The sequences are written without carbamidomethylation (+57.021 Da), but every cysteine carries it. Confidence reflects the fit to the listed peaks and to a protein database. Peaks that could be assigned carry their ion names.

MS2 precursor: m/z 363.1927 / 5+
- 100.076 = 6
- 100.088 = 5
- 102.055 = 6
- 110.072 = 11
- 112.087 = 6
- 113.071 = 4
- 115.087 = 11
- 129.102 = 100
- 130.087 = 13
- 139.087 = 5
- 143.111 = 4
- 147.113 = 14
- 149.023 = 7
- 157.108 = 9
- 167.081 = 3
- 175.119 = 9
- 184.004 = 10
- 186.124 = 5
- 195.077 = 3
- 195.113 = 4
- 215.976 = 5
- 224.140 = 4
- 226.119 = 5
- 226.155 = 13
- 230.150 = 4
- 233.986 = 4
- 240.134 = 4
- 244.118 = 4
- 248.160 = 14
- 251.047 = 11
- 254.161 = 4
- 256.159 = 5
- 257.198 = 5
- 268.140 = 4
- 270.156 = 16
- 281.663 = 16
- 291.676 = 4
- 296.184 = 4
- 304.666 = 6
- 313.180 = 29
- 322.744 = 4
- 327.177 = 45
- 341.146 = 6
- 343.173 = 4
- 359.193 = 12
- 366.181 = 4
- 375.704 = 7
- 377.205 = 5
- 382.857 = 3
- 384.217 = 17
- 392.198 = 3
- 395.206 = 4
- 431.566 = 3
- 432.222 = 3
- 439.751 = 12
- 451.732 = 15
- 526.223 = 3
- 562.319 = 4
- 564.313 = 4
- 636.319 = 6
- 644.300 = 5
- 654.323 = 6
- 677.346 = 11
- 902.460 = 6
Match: unidentified

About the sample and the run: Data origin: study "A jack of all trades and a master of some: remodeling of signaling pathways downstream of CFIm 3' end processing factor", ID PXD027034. Species: Homo sapiens. Sample conditions: material: cultured cells (cell line). The measurements were made on Q Exactive HF.